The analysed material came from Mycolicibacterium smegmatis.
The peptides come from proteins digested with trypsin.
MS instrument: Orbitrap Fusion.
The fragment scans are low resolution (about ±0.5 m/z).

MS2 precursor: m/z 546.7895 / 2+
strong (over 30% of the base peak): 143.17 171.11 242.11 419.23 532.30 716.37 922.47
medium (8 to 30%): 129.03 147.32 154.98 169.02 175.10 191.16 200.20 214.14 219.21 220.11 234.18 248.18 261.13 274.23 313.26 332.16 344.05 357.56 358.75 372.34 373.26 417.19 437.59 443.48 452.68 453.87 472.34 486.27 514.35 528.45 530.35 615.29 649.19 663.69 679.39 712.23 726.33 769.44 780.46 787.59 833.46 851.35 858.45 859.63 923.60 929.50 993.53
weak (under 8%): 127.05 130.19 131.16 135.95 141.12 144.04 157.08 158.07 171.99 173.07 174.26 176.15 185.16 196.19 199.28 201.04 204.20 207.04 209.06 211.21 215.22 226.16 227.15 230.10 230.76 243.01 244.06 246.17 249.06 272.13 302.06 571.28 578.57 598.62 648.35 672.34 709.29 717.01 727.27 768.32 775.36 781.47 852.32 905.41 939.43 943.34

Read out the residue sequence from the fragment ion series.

With a charge of 2+, the precursor at m/z 546.7895 amounts to 1091.564 Da as a neutral molecule.

Start at 19.018 (water plus a proton) and follow the y series from the C-terminus:
y2 234.18: +215.16 = a gap that fits K/Q + S, or N + T (order open)
y4 419.23: +185.05 = a gap that fits A + N, or G + K/Q (order open)
y5 532.30: +113.07 = L/I
y6 679.39: +147.09 = perhaps F, or M(+15.99)
y7 780.46: +101.07 = T
y8 851.35: +70.89 = A
y9 922.47: +71.12 = A
y10 993.53: +71.06 = A
Final y -> MH+: 99.04 = V

b series (read from the N-terminus; start 1.007, a proton):
b2 171.11: +170.10 = a gap that fits A + V, or G + L/I (order open)
b3 242.11: +71.00 = A
b4 313.26: +71.15 = A

Result: VAAAT[147.09]L[185.05][215.16], incomplete where a mass is shown. Read L as L or I.

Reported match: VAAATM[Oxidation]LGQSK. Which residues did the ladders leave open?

Gap 147.09 -> M[Oxidation] (147.035)
Gap 185.05 -> GQ (185.080)
Gap 215.16 -> SK (215.127)
Calculated mass 1091.564 Da; observed 1091.564 Da.

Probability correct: 0.99
Explained peaks: b2 (171.11) | a2 (143.17) | y5 (532.30) | y4 (419.23) | b3 (242.11) | y9 (922.47) | y7 (780.46) | y6 (679.39) | y1-H2O (129.03) | y9 isotope (923.60) | y2 (234.18) | y8-H2O (833.46) | a3 (214.14) | y10 (993.53) | y8 (851.35) | b10-NH3 (929.50) | b4 (313.26) | y8 isotope (852.32) | y7 isotope (781.47) | y9-NH3 (905.41)